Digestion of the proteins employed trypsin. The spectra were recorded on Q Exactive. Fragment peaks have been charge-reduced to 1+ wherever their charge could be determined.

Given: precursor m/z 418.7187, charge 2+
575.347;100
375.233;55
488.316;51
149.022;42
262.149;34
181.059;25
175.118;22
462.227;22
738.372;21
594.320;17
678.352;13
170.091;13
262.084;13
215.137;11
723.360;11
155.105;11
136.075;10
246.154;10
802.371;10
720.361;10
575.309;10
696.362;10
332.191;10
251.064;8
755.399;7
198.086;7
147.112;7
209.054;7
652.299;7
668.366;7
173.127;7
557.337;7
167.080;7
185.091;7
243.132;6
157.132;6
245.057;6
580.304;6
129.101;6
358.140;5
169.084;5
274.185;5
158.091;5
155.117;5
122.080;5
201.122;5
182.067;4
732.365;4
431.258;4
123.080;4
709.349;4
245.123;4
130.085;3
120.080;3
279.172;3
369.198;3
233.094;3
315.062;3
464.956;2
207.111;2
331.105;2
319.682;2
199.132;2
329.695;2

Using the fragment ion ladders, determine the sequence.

The precursor, m/z 418.7187 with charge state 2+, has neutral mass 835.423 Da.

Start at 19.018 (water plus a proton) and follow the y series from the C-terminus:
y1 175.118: +156.100 = R
y2 262.149: +87.031 = S
y3 375.233: +113.084 = L/I
y4 488.316: +113.083 = L/I
y5 575.347: +87.031 = S
Whole peptide (MH+) minus the last y ion: 261.08 = a gap that could be M(+15.99) + N

These singly charged ions give only part of the sequence: (261.08 Da)SLLSR. I and L are not distinguished.

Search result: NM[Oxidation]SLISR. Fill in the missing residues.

NM[Oxidation] weighs 261.078, for the gap of 261.08.
Its calculated mass is 835.422 Da, and the precursor gives 835.423.

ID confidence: confident, 99%
Fragment assignments: y1+ 175.118, y2+ 262.149, y3+ 375.233, y4+ 488.316, y5+ 575.347, b2+ 262.084, y1-NH3+ 158.091, y2-NH3+ 245.123, y5-H2O+ 557.337, y5-H2O++ 279.172, b2-CH4SO+ 198.086, b2-NH3+ 245.057, b3-H2O+ 331.105, int SL-CO 173.127, int SL 201.122